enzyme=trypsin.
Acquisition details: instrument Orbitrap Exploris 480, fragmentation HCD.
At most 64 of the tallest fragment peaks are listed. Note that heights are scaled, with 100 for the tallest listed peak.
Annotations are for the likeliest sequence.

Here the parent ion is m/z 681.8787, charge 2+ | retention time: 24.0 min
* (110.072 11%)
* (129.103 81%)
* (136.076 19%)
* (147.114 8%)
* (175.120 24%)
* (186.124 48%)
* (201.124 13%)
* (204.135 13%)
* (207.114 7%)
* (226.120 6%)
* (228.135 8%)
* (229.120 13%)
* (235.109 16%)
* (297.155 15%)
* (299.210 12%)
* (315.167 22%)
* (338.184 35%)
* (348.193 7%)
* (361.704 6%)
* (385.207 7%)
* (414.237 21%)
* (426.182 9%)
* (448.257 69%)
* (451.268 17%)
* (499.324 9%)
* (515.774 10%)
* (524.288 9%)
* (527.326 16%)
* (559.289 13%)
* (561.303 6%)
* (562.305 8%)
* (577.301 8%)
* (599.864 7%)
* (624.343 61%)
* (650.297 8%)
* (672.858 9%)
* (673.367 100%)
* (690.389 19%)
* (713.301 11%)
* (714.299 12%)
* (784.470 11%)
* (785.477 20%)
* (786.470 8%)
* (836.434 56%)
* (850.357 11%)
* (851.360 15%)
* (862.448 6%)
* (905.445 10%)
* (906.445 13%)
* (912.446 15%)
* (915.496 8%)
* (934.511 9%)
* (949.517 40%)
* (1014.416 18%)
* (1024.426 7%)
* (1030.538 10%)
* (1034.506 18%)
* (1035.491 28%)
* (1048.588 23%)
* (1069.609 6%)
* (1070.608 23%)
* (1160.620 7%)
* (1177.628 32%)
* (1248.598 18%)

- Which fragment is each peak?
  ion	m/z
y6	673.367
y1-H2O	129.103
y4	448.257
y7	836.434
b2	186.124
y8	949.517
y10	1177.628
y9	1048.588
b3	315.167
b4	414.237
b6	690.389
immonium Y	136.076
b5	527.326
b3-H2O	297.155
int(EV)	229.120
y5-NH3	559.289
y2	204.135
int(EV-CO)	201.124
a5	499.324
b8	915.496
y1	147.114
int(PQ)	226.120

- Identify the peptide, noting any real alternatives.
  GKEVLYPQPFGK - almost certain, 99%

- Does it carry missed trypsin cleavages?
  1 left uncut: after K2.

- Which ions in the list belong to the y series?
  y1, y2, y4, y6, y7, y8, y9 and y10.